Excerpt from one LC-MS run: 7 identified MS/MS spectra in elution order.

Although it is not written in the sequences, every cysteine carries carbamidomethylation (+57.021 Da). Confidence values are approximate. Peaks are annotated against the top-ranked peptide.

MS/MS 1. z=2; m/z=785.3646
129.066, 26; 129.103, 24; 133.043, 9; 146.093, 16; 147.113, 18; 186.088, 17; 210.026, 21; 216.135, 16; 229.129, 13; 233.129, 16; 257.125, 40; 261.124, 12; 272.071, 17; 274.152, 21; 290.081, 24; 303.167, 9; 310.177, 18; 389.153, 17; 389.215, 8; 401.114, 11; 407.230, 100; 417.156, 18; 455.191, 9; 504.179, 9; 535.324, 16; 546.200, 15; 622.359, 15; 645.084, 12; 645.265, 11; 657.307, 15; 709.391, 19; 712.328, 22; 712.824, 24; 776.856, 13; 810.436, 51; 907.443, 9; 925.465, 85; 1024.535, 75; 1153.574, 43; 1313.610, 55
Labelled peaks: y1 at 147.11, y2 at 310.18, y3 at 407.23, y4 at 535.32, y5 at 622.36, y6 at 709.39, y7 at 810.44, y8 at 925.47, y9 at 1024.54, y10 at 1153.57, y11 at 1313.61, y11^2 at 657.31, b2 at 129.07, b3 at 257.13, b4 at 417.16, b5 at 546.20, b6 at 645.27, y1-H2O at 129.10, y12-H2O^2 at 712.33, y12-NH3^2 at 712.82, a3 at 229.13, parent-NH3^2 at 776.86, int(GQ) at 186.09, int(SK) at 216.14, int(PY-CO) at 233.13, int(PY) at 261.12, int(CE-H2O) at 272.07, int(CE) at 290.08, int(SSK) at 303.17, int(CEV) at 389.15, int(CEVD) at 504.18, immonium C(cam) at 133.04
Candidates, best first: {"AGQCEVDTSSKPYK": "confident, 99%"}

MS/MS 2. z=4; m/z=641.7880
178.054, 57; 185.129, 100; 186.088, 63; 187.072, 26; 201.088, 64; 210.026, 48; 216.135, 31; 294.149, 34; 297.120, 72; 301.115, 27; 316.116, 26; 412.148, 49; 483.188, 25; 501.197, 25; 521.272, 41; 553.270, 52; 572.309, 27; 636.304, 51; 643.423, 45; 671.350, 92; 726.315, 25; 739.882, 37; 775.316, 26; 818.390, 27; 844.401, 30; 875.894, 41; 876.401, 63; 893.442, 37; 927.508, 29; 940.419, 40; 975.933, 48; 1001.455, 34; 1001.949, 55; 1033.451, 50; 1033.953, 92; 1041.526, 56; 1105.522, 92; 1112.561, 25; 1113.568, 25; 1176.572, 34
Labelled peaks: y2 at 294.15, y4 at 521.27, y5 at 636.30, y7 at 893.44, y9 at 1105.52, y9^2 at 553.27, y14^2 at 818.39, y15^2 at 875.89, y16^2 at 940.42, y17^2 at 975.93, y18^2 at 1033.45, b2 at 185.13, y5-CH4SO at 572.31, y9-CH4SO at 1041.53, y10-CH4SO at 1112.56, y18-CH4SO^2 at 1001.46, int(GQD) at 301.12, int(DAE) at 316.12, y15^2 M+1 at 876.40, y18-CH4SO^2 M+1 at 1001.95, y18^2 M+1 at 1033.95, y10-CH4SO M+1 at 1113.57
Candidates, best first: {"IAEGQDAEDDESKAPDEKDQVM(ox)K": "confident, 99%"}

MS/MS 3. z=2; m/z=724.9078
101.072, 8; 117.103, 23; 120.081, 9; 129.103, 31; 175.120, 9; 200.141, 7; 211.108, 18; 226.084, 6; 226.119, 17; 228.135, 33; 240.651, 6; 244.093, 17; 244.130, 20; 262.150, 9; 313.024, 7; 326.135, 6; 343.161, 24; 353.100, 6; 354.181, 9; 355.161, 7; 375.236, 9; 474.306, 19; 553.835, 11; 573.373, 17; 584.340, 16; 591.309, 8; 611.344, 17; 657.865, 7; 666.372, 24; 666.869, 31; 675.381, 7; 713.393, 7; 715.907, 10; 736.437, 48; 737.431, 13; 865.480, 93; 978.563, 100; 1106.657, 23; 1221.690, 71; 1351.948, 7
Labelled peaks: y1 at 175.12, y2 at 262.15, y3 at 375.24, y4 at 474.31, y5 at 573.37, y6 at 736.44, y7 at 865.48, y8 at 978.56, y9 at 1106.66, y9^2 at 553.84, y10 at 1221.69, y10^2 at 611.34, y11^2 at 675.38, b2 at 228.14, b3 at 343.16, b5 at 584.34, b6 at 713.39, y11-H2O^2 at 666.37, y11-NH3^2 at 666.87, b2-NH3 at 211.11, b3-NH3 at 326.14, a2 at 200.14, parent-H2O^2 at 715.91, int(QD) at 244.09, int(DK) at 244.13, immonium Q at 101.07
Candidates, best first: {"VQDKLEYVVLSR": "confident, 99%"}

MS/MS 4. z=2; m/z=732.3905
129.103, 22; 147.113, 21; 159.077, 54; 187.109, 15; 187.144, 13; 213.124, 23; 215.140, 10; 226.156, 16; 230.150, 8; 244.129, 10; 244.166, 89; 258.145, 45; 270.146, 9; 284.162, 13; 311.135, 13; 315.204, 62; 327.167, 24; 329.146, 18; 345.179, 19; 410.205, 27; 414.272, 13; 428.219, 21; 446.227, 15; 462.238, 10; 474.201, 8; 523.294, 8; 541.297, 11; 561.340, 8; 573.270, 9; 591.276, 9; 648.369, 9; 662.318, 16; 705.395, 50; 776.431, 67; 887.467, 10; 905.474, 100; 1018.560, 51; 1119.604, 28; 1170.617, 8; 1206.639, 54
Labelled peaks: y1 at 147.11, y2 at 244.17, y3 at 315.20, y4 at 414.27, y5 at 561.34, y6 at 648.37, y7 at 705.40, y8 at 776.43, y9 at 905.47, y10 at 1018.56, y11 at 1119.60, y12 at 1206.64, b2 at 159.08, b3 at 258.15, b4 at 345.18, b5 at 446.23, y1-H2O at 129.10, y2-H2O at 226.16, y9-H2O at 887.47, b4-H2O at 327.17, b5-H2O at 428.22, b6-H2O at 541.30, a3 at 230.15, int(VS) at 187.11, int(TI-CO) at 187.14, int(TI) at 215.14, int(GVS) at 244.13
Candidates, best first: {"TGVSTIEAGSFVAPK": "confident, 99%"}

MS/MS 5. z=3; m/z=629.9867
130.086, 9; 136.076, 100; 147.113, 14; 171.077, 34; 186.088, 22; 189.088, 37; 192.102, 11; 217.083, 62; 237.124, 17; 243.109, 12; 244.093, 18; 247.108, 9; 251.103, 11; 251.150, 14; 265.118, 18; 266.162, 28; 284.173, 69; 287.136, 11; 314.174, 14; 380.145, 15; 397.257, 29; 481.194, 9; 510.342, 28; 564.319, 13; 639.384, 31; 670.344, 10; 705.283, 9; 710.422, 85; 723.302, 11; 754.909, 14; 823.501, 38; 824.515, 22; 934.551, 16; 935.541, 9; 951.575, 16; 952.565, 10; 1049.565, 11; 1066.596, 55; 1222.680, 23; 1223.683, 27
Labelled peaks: y1 at 147.11, y2 at 284.17, y3 at 397.26, y4 at 510.34, y5 at 639.38, y6 at 710.42, y7 at 823.50, y9 at 1066.60, y11 at 1222.68, y14^2 at 754.91, b2 at 217.08, b3 at 380.15, b4 at 481.19, b7 at 723.30, y1-NH3 at 130.09, y2-H2O at 266.16, y9-NH3 at 1049.57, b7-H2O at 705.28, a2 at 189.09, int(GQ) at 186.09, int(YT-CO) at 237.12, int(GQG) at 243.11, int(DQ) at 244.09, int(YT-H2O) at 247.11, int(IH) at 251.15, int(YT) at 265.12, int(TGQ) at 287.14, int(LAE) at 314.17, immonium Y at 136.08, y11 M+1 at 1223.68
Candidates, best first: {"TDYTGQGVDQLAEIIHK": "confident, 99%"}

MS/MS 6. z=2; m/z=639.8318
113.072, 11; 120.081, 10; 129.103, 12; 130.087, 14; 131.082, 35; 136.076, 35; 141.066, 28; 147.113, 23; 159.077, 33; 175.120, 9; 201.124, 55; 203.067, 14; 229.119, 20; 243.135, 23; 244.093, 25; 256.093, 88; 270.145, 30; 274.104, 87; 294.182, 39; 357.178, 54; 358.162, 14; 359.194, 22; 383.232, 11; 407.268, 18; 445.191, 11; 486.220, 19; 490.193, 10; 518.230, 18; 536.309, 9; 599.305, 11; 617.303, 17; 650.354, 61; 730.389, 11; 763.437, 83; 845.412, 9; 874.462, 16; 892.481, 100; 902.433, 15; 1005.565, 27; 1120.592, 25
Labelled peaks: y1 at 147.11, y2 at 294.18, y3 at 407.27, y4 at 536.31, y5 at 650.35, y6 at 763.44, y7 at 892.48, y8 at 1005.57, y9 at 1120.59, b2 at 159.08, b3 at 274.10, y1-H2O at 129.10, y1-NH3 at 130.09, y7-H2O at 874.46, b2-H2O at 141.07, b3-H2O at 256.09, a2 at 131.08, int(DL-CO) at 201.12, int(SD) at 203.07, int(DL) at 229.12, int(LE) at 243.14, int(NE) at 244.09, int(EIN) at 357.18, int(DLE) at 358.16, int(SDLE) at 445.19, int(EINE) at 486.22, immonium F at 120.08
Candidates, best first: {"ASDLEINELFK": "confident, 99%"}

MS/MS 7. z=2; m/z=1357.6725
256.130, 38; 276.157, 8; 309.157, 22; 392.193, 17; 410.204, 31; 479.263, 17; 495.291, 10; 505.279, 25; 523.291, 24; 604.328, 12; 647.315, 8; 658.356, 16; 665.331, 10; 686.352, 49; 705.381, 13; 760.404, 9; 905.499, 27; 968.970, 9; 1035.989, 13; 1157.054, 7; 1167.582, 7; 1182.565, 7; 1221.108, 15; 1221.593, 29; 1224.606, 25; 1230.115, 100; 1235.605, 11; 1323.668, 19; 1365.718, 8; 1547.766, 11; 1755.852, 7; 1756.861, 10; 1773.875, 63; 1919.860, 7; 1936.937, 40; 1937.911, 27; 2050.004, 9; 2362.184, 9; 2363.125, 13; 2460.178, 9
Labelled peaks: y2 at 276.16, y5 at 604.33, y6 at 705.38, y8 at 905.50, y11 at 1224.61, y12 at 1323.67, y16 at 1773.88, y17 at 1936.94, y17^2 at 968.97, y18 at 2050.00, y21 at 2362.18, y22^2 at 1230.12, b3 at 256.13, b7 at 665.33, b11 at 1167.58, b15 at 1547.77, y16-H2O at 1755.85, y16-NH3 at 1756.86, y22-H2O^2 at 1221.11, y22-NH3^2 at 1221.59, b7-H2O at 647.32, b8-H2O at 760.40, int(PPN) at 309.16, int(PPNT) at 410.20, int(PPNTI) at 523.29, int(PPNTIY) at 686.35
Candidates, best first: {"(ac)-AAAPPNTIYPESHVGFDSITSQIEK": "confident, 99%"}

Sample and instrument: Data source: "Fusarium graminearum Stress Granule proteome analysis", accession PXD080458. This sample is of Fusarium graminearum origin. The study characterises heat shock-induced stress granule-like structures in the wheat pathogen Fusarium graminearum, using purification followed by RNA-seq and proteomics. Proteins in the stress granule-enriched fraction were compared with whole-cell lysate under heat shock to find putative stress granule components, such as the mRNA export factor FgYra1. Recorded for this sample: extract: stress granule-enriched fraction. The enzyme used for digestion was trypsin. MS instrument: Q Exactive.